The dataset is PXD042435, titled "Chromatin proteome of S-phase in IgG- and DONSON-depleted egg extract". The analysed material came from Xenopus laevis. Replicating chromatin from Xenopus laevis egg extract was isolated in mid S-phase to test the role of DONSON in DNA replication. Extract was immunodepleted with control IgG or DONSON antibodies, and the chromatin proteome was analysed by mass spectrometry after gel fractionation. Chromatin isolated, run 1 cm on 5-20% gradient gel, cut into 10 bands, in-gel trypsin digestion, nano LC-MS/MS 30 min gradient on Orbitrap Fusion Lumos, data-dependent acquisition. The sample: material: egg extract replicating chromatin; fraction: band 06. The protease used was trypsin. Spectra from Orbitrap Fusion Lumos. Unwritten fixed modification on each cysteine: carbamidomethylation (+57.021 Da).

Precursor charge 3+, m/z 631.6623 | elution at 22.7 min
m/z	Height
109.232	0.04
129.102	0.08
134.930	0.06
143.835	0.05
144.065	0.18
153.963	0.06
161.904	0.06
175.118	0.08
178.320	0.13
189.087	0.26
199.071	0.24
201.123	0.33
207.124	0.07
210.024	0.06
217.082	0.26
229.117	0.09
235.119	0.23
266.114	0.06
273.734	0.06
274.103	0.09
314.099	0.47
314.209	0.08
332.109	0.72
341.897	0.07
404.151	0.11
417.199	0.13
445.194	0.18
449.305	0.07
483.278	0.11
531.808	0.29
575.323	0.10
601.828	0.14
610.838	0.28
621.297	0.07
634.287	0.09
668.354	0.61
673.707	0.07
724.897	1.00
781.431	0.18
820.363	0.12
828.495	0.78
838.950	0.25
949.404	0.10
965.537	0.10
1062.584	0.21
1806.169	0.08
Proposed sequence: DTDILDASPHPAGITLTR (confidence 99%)
Molecular formula: C81H133N23O29
Theoretical neutral mass: 1891.9640 Da
Share of listed intensity explained: 77%
Backbone bonds with an ion: 10 of 17
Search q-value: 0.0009
Precursor neutral mass: 1891.965 Da
Residues whose order the peaks leave open: D1-T2, P11-T17
Peaks accounted for: 175.12 y1, 828.50 y8, 483.28 y9++, 531.81 y10++, 575.32 y11++, 610.84 y12++, 668.35 y13++, 724.90 y14++, 781.43 y15++, 838.95 y16++, 217.08 b2, 332.11 b3, 445.19 b4, 601.83 y12-H2O++, 199.07 b2-H2O, 314.10 b3-H2O, 189.09 a2, 417.20 a4, 201.12 int DI-CO, 207.12 int PH-CO, 229.12 int DI, 235.12 int PH, 274.10 int DAS